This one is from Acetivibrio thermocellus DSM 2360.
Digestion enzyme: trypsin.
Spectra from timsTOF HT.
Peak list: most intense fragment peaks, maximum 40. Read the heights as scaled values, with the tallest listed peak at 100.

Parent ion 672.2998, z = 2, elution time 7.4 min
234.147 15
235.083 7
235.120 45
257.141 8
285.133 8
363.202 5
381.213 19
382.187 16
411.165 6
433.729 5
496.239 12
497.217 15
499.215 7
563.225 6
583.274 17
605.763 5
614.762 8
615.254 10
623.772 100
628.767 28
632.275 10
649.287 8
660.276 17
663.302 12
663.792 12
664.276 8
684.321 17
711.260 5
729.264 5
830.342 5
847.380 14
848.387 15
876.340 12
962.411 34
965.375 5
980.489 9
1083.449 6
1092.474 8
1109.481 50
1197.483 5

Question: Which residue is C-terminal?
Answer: The residue is lysine (K).

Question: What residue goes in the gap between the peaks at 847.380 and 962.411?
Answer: With a residue mass of 115.027, aspartate (D) matches the gap of 115.031.

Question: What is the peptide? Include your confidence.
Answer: PHFDYTSDFSK (high, 99%)

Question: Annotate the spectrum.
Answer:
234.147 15 y2
235.083 7 ?
235.120 45 b2
257.141 8 HF-28 internal
285.133 8 HF internal
363.202 5 y3-18
381.213 19 y3
382.187 16 b3
411.165 6 ?
433.729 5 ?
496.239 12 y4
497.217 15 b4
499.215 7 ?
563.225 6 HFDY internal
583.274 17 y5
605.763 5 ?
614.762 8 y10-18^2
615.254 10 y10-17^2
623.772 100 y10^2
628.767 28 ?
632.275 10 ?
649.287 8 ?
660.276 17 b5
663.302 12 prec-18^2
663.792 12 prec-17^2
664.276 8 ?
684.321 17 y6
711.260 5 ?
729.264 5 ?
830.342 5 b7-18
847.380 14 y7
848.387 15 y7 13C
876.340 12 ?
962.411 34 y8
965.375 5 ?
980.489 9 ?
1083.449 6 ?
1092.474 8 ?
1109.481 50 y9
1197.483 5 b10

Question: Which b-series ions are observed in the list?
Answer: b2, b3, b4, b5 and b10.